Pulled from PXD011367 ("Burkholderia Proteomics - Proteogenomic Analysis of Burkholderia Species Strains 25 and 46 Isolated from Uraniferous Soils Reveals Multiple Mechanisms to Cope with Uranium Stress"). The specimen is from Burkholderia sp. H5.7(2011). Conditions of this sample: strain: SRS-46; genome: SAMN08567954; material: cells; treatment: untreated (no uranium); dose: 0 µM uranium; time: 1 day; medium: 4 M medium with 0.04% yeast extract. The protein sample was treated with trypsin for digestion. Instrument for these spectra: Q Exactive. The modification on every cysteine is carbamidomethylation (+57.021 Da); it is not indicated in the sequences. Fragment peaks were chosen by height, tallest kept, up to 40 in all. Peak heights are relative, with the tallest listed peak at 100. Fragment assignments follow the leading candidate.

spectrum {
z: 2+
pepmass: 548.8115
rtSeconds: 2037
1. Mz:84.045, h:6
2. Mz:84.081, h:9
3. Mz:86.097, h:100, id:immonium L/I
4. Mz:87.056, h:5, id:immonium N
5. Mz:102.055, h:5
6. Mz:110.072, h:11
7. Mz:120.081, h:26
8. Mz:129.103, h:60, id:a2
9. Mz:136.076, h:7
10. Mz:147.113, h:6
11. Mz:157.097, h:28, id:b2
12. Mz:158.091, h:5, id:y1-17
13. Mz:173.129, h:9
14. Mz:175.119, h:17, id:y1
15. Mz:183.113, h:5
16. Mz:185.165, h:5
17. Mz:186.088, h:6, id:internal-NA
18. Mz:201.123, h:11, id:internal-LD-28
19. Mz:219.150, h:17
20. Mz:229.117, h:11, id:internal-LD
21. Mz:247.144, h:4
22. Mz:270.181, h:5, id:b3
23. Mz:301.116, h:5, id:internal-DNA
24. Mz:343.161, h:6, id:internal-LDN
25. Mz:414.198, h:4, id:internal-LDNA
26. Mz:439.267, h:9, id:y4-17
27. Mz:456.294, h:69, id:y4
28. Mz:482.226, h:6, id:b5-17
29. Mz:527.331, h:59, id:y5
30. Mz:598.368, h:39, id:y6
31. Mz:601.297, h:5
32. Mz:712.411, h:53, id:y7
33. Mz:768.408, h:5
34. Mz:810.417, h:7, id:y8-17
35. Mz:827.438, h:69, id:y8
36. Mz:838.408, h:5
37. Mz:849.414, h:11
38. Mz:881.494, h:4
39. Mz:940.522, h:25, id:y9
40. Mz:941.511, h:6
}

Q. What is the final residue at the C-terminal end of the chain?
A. It is arginine (R).

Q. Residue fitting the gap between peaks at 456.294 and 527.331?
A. Gap: 71.037 | Match: alanine (A) | Residue mass: 71.037

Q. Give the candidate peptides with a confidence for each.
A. GVLDNAAPLAR
Posterior probability: 99%

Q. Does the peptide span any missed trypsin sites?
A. No, none.

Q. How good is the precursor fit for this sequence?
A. With a calculated m/z of 548.8091, the error comes to +4.4 ppm.

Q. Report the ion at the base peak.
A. m/z 86.097, ion immonium L/I, the immonium ion of leucine or isoleucine.

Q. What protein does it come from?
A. Malate synthase G (glcB, A0AB73G1G5, Burkholderia ubonensis), residues 171 to 181.